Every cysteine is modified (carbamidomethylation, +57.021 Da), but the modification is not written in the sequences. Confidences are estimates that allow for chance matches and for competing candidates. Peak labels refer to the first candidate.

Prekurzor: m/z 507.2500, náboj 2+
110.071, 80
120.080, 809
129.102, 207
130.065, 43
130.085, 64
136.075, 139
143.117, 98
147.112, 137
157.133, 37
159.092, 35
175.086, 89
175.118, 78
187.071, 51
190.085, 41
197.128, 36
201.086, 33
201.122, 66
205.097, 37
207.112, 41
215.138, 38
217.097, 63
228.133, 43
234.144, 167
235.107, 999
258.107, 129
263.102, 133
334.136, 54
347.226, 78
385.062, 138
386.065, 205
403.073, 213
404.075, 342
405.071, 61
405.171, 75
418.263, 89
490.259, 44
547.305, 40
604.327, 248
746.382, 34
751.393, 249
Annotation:
147.11,y1+ +K
234.14,y2+ +S
347.23,y3+ +L
418.26,y4+ +A
547.31,y5+ +E
604.33,y6+ +G
751.39,y7+ +F
263.10,b2+ +DF
129.10,y1-H2O+
130.09,y1-NH3+
201.12,y4-NH3++
235.11,a2+
187.07,int(GE)
201.09,int(EA)
205.10,int(FG)
258.11,int(GEA)
334.14,int(FGE)
405.17,int(FGEA)
120.08,immonium F
Best candidate: DFFGEALSK [firm, 99%]
Modifications: none; Chemical formula: C47H68N10O15; Calculated mass: 1012.4866 Da; Precursor mass error: -1.1 ppm; Explained intensity: 66%; Cleavages seen: 7 of 8; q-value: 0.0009; Observed mass: 1012.485 Da

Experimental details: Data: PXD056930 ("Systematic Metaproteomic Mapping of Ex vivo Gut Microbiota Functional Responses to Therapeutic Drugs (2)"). Experimental condition: organism: human gut metagenome; material: feces (ex vivo cultured gut microbiota). The digesting enzyme was trypsin. Recorded with HCD fragmentation (instrument: Orbitrap Exploris 480).